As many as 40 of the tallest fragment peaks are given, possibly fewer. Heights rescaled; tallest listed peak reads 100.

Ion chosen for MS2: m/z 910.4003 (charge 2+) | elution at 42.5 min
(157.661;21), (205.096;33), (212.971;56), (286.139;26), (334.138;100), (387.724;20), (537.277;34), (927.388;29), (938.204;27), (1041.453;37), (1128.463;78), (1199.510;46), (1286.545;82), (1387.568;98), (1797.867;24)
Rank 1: FGEVTSASNC[Propionamide]TDFQSR - 99%
Elemental formula: C75H114N22O29S; Monoisotopic mass: 1818.7843 Da; Precursor mass error: +1.0 ppm
Matched peaks:
- b(2), 205.10
- internal GEV, 286.14
- b(3), 334.14
- y(4), 537.28
- y(7), 927.39
- y(8), 1041.45
- y(9), 1128.46
- y(10), 1199.51
- y(11), 1286.55
- y(12), 1387.57

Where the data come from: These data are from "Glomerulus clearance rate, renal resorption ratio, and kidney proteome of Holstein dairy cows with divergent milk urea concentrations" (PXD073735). The specimen is from Bos taurus. Sample conditions: strain: German Holstein; material: kidney cortex and medulla; medium: total mixed ration, 15% crude protein. Proteins were proteolysed with trypsin. Instrument: Q Exactive HF.